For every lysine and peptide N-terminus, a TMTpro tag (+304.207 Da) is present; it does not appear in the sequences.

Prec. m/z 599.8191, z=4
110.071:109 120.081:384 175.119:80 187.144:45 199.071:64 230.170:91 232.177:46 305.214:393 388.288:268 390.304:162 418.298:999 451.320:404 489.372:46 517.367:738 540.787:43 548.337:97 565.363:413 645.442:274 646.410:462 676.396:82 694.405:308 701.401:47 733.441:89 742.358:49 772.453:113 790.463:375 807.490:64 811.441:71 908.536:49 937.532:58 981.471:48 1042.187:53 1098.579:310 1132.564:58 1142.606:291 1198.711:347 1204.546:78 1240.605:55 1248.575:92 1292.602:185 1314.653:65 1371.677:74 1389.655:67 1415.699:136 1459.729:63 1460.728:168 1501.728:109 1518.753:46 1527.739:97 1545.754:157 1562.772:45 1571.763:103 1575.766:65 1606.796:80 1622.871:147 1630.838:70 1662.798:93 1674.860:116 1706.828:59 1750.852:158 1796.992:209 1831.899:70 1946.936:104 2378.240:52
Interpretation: LVESGFTTDPVTIENK + a calcium ion in place of two protons (+37.947 Da) (site open)
How sure: strong
Source protein: Immunoglobulin heavy constant mu (Ighm, P01872)
Taxon: Mus musculus
Measured neutral mass: 2395.247 Da
Assigned peaks:
- Imm-F, 120.081
- whole tag, 305.214
- a1, 390.304
- b1, 418.298
- y1, 451.320
- a2, 489.372
- b2, 517.367
- y2-17, 548.337
- y2, 565.363
- b3, 646.410
- y3-18, 676.396
- y3, 694.405
- b4, 733.441
- b5-18, 772.453
- b5, 790.463
- y4, 807.490
- y5, 908.536
- b6, 937.532
- y15-17^2, 981.471
- y8-17, 1240.605
- b9, 1292.602
- b10, 1389.655
- y10, 1459.729
- b12-18, 1571.763
- y11, 1606.796
- y13, 1750.852
- b14, 1831.899

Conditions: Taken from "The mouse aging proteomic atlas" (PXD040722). Sample origin: Mus musculus. Conditions of this sample: strain: C57BL/6J; genotype: wild type; mixed in run: ages 6, 15, 24 and 30 months. Proteins were digested with trypsin. Source instrument: Orbitrap Fusion Lumos.